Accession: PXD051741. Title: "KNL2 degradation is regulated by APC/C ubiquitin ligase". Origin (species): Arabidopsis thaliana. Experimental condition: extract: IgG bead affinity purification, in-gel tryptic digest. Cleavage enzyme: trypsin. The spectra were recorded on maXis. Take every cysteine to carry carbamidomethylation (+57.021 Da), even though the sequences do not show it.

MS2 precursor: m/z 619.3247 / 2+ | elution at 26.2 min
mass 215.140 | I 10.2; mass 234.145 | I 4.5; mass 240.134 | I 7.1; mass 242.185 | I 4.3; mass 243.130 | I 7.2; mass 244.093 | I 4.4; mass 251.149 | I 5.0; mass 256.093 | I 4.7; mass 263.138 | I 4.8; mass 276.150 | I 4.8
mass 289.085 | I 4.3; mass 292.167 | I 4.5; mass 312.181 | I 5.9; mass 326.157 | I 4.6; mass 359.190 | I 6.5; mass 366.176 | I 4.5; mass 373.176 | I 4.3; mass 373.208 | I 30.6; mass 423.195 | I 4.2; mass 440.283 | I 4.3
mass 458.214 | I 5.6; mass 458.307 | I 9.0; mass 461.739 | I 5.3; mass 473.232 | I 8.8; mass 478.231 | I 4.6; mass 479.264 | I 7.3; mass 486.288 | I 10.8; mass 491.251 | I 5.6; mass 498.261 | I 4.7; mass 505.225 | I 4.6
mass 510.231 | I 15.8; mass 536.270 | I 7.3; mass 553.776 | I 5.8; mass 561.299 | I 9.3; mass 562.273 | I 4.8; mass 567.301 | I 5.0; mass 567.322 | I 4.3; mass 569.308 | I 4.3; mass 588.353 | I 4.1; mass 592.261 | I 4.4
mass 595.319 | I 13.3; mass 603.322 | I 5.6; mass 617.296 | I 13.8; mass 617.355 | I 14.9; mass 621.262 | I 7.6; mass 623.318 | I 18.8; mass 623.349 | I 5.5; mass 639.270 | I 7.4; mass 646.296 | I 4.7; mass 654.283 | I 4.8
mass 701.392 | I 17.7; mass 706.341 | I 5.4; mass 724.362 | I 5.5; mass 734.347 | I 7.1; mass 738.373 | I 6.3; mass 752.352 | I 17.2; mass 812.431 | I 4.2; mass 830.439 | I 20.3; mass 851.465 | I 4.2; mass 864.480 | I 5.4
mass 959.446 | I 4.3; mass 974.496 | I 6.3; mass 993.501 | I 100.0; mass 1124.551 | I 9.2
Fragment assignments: a2 (215.140), b2 (243.130), y2 (276.150), y5^2 (312.181), int. IDH (366.176), y3 (373.208), y4 (486.288), y9^2 (498.261), y10-H2O^2 (553.776), y5 (623.349), a7 (724.362), b7-H2O (734.347), y6 (738.373), b7 (752.352), y7 (851.465), y10 (1124.551)
Possible sequences:
1. LEGSIDHLPEK (high, 99%)
Mass error: -0.1 ppm; Matched intensity: 24%; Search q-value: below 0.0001; Order not shown by the fragments: G3-S4, E10-K11